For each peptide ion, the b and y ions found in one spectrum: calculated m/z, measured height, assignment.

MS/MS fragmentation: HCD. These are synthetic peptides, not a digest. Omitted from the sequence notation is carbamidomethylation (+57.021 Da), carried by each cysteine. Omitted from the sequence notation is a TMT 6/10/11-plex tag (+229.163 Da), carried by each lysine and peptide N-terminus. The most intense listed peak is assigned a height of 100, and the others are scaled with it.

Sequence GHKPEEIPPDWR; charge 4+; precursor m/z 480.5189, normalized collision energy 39
```text
• 175.119;13 y1
• 212.629;6 b2^2
• 261.174;2 b3^3
• 287.143;5 y4^2
• 287.192;5 b1
• 293.525;2 b4^3
• 335.669;16 y5^2
• 336.539;12 b5^3
• 361.198;100 y2
• 379.554;11 b6^3
• 391.258;85 b3^2
• 424.251;9 b2
• 439.784;2 b4^2
• 476.225;5 y3
• 504.306;35 b5^2
• 568.827;75 b6^2
• 573.278;29 y4
• 625.369;8 b7^2
• 670.331;31 y5
• 781.508;1 b3
```

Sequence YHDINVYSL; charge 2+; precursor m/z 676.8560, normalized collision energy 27
```text
• 132.102;1 y1
• 219.134;10 y2
• 379.705;5 b4^2
• 382.197;8 y3
• 436.727;90 b5^2
• 486.261;100 b6^2
• 530.292;1 b2
• 567.793;15 b7^2
• 611.309;10 b8^2
• 645.319;4 b3
• 758.403;5 b4
• 872.446;6 b5
• 971.515;11 b6
• 1134.578;3 b7
```

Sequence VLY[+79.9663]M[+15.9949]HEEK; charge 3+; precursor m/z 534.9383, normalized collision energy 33
```text
• 329.239;9 b1
• 376.276;37 y1
• 386.214;36 y4^2
• 442.323;14 b2
• 459.731;4 y5^2
• 485.227;42 b5^2
• 505.318;100 y2
• 549.748;39 b6^2
• 581.246;3 y6^2
• 614.270;10 b7^2
• 634.361;80 y3
• 637.788;7 y7^2
• 685.352;17 b3
• 771.420;10 y4
• 832.388;9 b4
```

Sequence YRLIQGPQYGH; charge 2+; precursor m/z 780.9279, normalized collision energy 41
```text
• 156.077;100 y1
• 213.098;33 y2
• 376.162;10 y3
• 393.234;7 b1
• 480.795;7 b6^2
• 529.321;7 b7^2
• 549.335;13 b2
• 593.351;9 b8^2
• 775.503;9 b4
• 960.583;12 b6
• 1185.694;12 b8
```

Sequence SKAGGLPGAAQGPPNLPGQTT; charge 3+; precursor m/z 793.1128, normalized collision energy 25
```text
• 221.113;2 y2
• 486.816;6 b6^2
• 503.246;47 y5
• 599.371;3 b9^2
• 616.330;5 y6
• 634.890;5 b10^2
• 698.919;17 b11^2
• 727.430;20 b12^2
• 775.956;2 b13^2
• 881.504;24 b15^2
• 938.046;100 b16^2
• 972.624;4 b6
• 981.500;3 y10
• 1015.083;3 b18^2
• 1079.113;4 b19^2
• 1268.773;1 b10
• 1396.831;2 b11
• 1405.707;1 y15
• 1453.853;2 b12
```

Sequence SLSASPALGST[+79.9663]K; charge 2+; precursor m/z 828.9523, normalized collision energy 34
```text
• 317.202;31 b1
• 376.276;100 y1
• 430.286;28 b2
• 517.318;32 b3
• 588.355;38 b4
• 675.387;61 b5
• 701.343;4 y4
• 772.440;5 b6
• 843.477;20 b7
• 956.561;14 b8
• 982.517;6 y7
• 1013.583;15 b9
• 1100.615;5 b10
```

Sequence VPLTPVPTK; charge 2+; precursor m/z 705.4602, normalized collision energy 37
```text
• 329.239;65 b1
• 376.276;15 y1
• 426.291;4 b2
• 436.276;1 y6^2
• 477.323;4 y2
• 539.375;8 b3
• 541.345;1 y8^2
• 574.376;100 y3
• 640.423;11 b4
• 673.445;5 y4
• 770.497;36 y5
• 836.544;4 b6
• 871.545;8 y6
• 984.629;2 y7
• 1081.682;22 y8
```

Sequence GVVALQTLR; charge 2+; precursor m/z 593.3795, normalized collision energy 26
```text
• 175.119;100 y1
• 287.192;23 b1
• 288.203;21 y2
• 386.260;53 b2
• 389.251;6 y3
• 485.328;35 b3
• 556.366;44 b4
• 630.393;15 y5
• 669.450;47 b5
• 701.430;29 y6
• 797.508;50 b6
• 800.499;50 y7
• 898.556;44 b7
• 899.567;32 y8
• 1011.640;44 b8
```

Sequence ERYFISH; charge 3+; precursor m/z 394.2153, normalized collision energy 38
```text
• 156.077;100 y1
• 243.109;28 y2
• 258.161;41 b2^2
• 339.692;19 b3^2
• 356.193;3 y3
• 359.213;11 b1
• 413.226;33 b4^2
• 469.768;9 b5^2
• 503.261;3 y4
• 513.284;5 b6^2
• 515.314;4 b2
• 825.446;9 b4
```

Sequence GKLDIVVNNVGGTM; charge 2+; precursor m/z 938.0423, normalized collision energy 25
```text
• 365.149;2 y4
• 464.217;4 y5
• 578.260;4 y6
• 592.394;10 b7^2
• 649.416;17 b8^2
• 692.303;4 y7
• 706.437;55 b9^2
• 755.971;100 b10^2
• 784.482;33 b11^2
• 791.372;3 y8
• 812.993;28 b12^2
• 863.517;35 b13^2
• 872.561;13 b4
• 985.645;6 b5
• 1084.713;7 b6
• 1183.781;10 b7
• 1297.824;5 b8
```

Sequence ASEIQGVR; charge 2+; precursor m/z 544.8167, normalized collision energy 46
```text
• 175.119;94 y1
• 274.187;3 y2
• 301.207;18 b1
• 331.209;9 y3
• 388.239;17 b2
• 459.267;6 y4
• 517.282;100 b3
• 572.352;21 y5
• 630.366;31 b4
• 758.425;12 b5
• 788.426;12 y7
• 815.446;14 b6
```

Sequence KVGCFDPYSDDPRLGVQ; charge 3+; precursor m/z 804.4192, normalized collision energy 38
```text
• 147.076;3 y1
• 294.218;3 b1^2
• 343.752;2 b2^2
• 372.263;2 b3^2
• 416.250;1 y4
• 452.278;7 b4^2
• 525.812;4 b5^2
• 583.326;72 b6^2
• 587.428;5 b1
• 631.852;4 b7^2
• 669.404;100 y6
• 686.497;1 b2
• 713.384;3 b8^2
• 814.413;2 b10^2
• 871.927;9 b11^2
• 903.549;1 b4
• 986.490;1 y9
• 1165.644;5 b6
• 1246.606;4 y11
```